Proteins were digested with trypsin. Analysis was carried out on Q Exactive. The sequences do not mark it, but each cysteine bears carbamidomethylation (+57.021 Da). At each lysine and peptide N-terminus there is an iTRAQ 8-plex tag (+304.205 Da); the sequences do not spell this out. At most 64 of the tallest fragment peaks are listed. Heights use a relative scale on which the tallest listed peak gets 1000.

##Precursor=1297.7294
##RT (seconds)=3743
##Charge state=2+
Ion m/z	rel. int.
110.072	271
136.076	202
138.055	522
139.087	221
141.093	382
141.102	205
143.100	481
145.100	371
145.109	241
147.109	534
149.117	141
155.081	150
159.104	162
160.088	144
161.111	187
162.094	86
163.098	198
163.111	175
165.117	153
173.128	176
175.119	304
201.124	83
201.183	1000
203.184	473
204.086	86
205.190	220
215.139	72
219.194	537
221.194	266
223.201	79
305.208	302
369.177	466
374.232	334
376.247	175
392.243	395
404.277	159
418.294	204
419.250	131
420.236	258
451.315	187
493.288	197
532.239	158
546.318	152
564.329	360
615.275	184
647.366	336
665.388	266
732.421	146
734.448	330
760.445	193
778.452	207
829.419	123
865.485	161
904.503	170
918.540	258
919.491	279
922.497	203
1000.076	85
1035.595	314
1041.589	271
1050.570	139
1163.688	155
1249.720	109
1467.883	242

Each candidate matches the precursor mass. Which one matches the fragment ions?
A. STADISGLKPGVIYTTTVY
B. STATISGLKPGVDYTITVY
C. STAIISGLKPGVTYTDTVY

STATISGLKPGVDYTITVY, choice B.

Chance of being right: 99%
Interpreted peaks:
b1	392.24
b2	493.29
b3	564.33
b4	665.39
b5	778.45
b6	865.49
b7	922.50
b8	1035.60
b9	1467.88
b9(2+)	734.45
b13(2+)	918.54
b14(2+)	1000.08
b15(2+)	1050.57
b3-H2O	546.32
b4-H2O	647.37
b5-H2O	760.45
b7-H2O	904.50
b15-H2O(2+)	1041.59
int. PGVD	369.18
int. PGVDY	532.24
immonium Y	136.08